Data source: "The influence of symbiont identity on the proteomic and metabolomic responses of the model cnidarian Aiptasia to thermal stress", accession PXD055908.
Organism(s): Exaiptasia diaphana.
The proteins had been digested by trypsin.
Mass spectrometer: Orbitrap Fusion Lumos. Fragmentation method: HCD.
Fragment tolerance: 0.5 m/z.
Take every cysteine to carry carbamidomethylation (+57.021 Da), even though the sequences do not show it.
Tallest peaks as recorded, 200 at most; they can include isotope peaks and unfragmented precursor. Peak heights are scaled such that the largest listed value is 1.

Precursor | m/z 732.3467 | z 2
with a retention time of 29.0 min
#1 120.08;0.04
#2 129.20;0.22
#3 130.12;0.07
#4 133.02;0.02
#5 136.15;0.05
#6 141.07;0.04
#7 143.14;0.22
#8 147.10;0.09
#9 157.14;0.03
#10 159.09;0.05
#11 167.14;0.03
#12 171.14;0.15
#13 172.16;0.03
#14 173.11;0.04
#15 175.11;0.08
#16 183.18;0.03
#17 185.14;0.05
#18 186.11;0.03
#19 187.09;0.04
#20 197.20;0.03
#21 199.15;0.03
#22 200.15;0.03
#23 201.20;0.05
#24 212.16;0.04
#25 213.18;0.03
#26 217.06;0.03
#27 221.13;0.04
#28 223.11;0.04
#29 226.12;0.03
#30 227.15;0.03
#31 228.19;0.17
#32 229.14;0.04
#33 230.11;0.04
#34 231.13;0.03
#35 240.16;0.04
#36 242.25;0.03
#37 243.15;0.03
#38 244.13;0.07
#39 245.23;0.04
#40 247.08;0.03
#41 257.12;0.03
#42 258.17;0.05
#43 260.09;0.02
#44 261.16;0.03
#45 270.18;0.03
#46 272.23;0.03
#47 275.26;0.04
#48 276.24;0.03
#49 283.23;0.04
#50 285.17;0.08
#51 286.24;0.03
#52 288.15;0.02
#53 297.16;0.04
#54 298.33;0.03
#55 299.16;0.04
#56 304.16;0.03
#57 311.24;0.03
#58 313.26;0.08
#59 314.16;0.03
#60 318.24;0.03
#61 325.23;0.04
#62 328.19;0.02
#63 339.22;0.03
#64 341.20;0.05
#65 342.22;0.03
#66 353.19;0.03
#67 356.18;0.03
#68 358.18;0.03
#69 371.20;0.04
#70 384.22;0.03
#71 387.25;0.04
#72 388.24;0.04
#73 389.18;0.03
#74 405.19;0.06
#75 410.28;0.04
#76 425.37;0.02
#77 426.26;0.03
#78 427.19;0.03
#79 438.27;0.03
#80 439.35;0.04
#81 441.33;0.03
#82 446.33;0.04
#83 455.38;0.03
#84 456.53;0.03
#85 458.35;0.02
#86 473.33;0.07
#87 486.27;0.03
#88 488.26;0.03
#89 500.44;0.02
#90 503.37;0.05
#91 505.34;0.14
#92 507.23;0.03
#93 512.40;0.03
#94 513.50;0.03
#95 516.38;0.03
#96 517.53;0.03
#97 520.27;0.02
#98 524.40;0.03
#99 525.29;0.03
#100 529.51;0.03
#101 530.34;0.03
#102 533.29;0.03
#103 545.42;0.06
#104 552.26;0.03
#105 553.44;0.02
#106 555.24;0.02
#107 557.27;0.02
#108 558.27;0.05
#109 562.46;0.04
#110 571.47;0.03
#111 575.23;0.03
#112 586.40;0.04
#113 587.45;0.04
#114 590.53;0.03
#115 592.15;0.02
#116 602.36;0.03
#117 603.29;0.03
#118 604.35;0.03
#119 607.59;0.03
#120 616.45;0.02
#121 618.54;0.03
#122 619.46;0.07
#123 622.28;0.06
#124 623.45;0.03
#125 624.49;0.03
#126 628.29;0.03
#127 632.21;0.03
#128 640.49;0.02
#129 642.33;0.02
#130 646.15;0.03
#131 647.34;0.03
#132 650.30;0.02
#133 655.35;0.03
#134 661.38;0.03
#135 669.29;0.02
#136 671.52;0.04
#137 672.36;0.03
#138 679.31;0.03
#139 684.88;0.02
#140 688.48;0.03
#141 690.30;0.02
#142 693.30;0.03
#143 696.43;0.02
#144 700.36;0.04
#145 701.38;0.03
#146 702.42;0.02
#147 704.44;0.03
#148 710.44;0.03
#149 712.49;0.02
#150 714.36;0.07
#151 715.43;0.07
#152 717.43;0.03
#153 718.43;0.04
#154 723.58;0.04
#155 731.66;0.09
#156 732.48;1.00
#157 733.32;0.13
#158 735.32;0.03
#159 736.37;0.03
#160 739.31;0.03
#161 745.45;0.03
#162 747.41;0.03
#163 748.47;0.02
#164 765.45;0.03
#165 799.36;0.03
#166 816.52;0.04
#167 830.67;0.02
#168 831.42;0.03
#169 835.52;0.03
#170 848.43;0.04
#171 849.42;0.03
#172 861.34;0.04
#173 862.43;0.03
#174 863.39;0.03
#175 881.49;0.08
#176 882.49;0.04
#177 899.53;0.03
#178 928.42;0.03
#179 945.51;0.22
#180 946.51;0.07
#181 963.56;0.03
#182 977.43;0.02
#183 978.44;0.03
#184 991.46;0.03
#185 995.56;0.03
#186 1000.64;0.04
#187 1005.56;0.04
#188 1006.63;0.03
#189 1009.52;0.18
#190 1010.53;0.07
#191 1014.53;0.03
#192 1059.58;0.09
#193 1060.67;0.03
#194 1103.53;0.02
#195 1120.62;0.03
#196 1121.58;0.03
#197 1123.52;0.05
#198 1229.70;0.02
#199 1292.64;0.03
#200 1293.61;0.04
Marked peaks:
- 147.10: y1
- 275.26: y2
- 388.24: y3
- 503.37: y4
- 765.45: y6
- 1009.52: y8
- 505.34: y8++
- 1123.52: y9
- 1293.61: y11
- 171.14: b2
- 228.19: b3
- 341.20: b4
- 455.38: b5
- 552.26: b6
- 129.20: y1-H2O
- 438.27: b5-NH3
- 143.14: a2
- 200.15: a3
- 313.26: a4
- 723.58: prec-H2O++
- 1010.53: y8 iso1
Potential peptides:
* AVGLNPM[Oxidation]M[Oxidation]DDIQK [0.99]
Elemental formula: C60H102N16O22S2
Calculated monoisotopic mass: 1462.6796 Da
Precursor mass error: -0.5 ppm
Cleavages seen: 10 of 12
Precursor neutral mass: 1462.679 Da
Order not shown by the fragments: A1-V2, M8-D9